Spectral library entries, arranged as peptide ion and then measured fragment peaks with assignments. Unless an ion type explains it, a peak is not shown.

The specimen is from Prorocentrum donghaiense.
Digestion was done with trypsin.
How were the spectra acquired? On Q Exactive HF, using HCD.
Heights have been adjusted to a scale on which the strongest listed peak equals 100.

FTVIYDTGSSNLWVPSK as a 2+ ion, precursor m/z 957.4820
	120.0807 14 "imm F"
	129.1020 13 "y1-H2O"
	130.0862 7 "y1-NH3"
	136.0754 13 "imm Y"
	147.1125 16 "y1"
	157.0970 3 "int. PS-CO"
	159.0772 1 "int. TG"
	159.0914 6 "imm W"
	169.1329 2 "int. VP-CO"
	173.1280 2 "int. TV-CO"
	183.1124 2 "int. TV-H2O"
	185.0913 6 "int. PS"
	185.1644 12 "int. VI-CO"
	197.1279 3 "int. VP"
	200.1385 5 "int. NL-CO"
	201.1226 6 "int. TV"
	213.1589 8 "int. VI"
	216.1338 4 "y2-H2O"
	221.1279 9 "a2"
	228.1336 5 "int. NL"
	231.1122 45 "b2-H2O"
	234.1443 18 "y2"
	249.1228 18 "b2"
	249.1588 4 "int. IY-CO"
	277.1540 4 "int. IY"
	296.1949 1 "int. TVI-H2O"
	313.1859 6 "y3-H2O"
	314.2081 4 "int. TVI"
	315.1649 2 "int. SNL"
	330.1801 65 "b3-H2O"
	331.1964 100 "y3"
	348.1909 18 "b3"
	412.2548 2 "y4-H2O"
	414.2130 2 "int. NLW"
	430.2647 22 "y4"
	433.2802 8 "a4"
	461.2792 5 "b4"
	513.2772 1 "int. NLWV"
	616.3445 6 "y5"
	930.5057 1 "y8"
	1017.5402 2 "y9"
	1074.5527 6 "y10"
	1175.6022 7 "y11"
	1290.6295 8 "y12"
	1453.6945 9 "y13"
	1566.7651 4 "y14"
Certainty: 99%